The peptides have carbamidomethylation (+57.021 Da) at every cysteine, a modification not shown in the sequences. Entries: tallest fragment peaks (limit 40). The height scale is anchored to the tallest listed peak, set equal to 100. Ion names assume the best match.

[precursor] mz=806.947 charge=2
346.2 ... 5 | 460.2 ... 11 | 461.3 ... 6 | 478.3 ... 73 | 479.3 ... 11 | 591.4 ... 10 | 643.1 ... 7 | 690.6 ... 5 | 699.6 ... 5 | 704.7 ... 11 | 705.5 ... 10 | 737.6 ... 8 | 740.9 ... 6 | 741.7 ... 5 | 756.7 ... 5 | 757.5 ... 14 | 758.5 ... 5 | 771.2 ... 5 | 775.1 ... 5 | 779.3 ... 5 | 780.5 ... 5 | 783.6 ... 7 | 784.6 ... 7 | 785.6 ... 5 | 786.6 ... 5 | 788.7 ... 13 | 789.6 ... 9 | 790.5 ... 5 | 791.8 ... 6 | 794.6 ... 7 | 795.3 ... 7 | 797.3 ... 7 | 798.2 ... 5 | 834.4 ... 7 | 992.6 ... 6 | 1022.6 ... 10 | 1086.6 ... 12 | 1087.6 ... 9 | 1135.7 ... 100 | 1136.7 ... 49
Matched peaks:
  478.3 y4+
  591.4 y5+ +I
  1086.6 y10+
  1022.6 b10+
  1135.7 b11+ +I
  460.2 y4-H2O+
  479.3 y4+ iso1
  1087.6 y10+ iso1
  1136.7 b11+ iso1
Candidates, best first:
#1 GIEVKPGEIVIPFTN (probable)
Modifications: none
Matched intensity: 58%
Residues the ladder does not order: G1-K5, P6-V10, P12-N15

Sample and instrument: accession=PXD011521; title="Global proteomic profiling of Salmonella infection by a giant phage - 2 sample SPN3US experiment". Enzyme: trypsin. Measurements were performed with LTQ Orbitrap Velos as the instrument. Low-resolution MS/MS; allow 0.5 m/z on fragment masses.